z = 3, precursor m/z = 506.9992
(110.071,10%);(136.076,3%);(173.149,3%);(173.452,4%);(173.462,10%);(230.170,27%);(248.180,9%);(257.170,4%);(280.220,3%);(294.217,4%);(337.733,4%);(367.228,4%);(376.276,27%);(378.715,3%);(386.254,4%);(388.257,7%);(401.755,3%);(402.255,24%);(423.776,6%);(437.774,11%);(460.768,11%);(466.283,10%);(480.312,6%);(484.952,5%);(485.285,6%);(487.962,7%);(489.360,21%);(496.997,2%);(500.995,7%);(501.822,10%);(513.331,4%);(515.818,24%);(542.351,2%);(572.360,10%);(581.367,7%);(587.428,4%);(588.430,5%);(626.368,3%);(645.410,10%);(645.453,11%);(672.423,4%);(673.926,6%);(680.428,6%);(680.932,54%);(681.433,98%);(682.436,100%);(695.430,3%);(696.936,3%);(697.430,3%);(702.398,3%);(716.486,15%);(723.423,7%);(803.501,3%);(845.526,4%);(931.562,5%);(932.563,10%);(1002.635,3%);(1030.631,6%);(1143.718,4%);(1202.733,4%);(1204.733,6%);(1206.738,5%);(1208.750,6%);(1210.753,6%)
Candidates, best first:
* (tmt)-K(tmt)SEAGVLK(tmt) (near certain)
Chemical formula: C60[13C]12H126N13[15N]3O18
Monoisotopic mass: 1517.9750 Da
Error: +0.5 ppm
Matched intensity: 34%
Backbone bonds with an ion: 7 of 7
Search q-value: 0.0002
Protein match: Testis-expressed basic protein 1 (TSBP1, Q5SRN2)
Ions assigned: 376.276 -> y1, 489.360 -> y2, 588.430 -> y3, 645.453 -> y4, 716.486 -> y5, 845.526 -> y6, 932.563 -> y7, 587.428 -> b1, 294.217 -> b1^2, 337.733 -> b2^2, 803.501 -> b3, 402.255 -> b3^2, 437.774 -> b4^2, 931.562 -> b5, 466.283 -> b5^2, 1030.631 -> b6, 515.818 -> b6^2, 1143.718 -> b7, 572.360 -> b7^2, 1002.635 -> a6, 500.995 -> precursor-H2O^3, 230.170 -> intact tag

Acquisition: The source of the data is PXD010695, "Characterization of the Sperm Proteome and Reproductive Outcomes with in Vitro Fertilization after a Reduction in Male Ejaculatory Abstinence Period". Source organism: Homo sapiens. Conditions of this sample: material: sperm from semen; clinical group: normal. Enzyme used for proteolysis: trypsin. Measured on Orbitrap Fusion (HCD).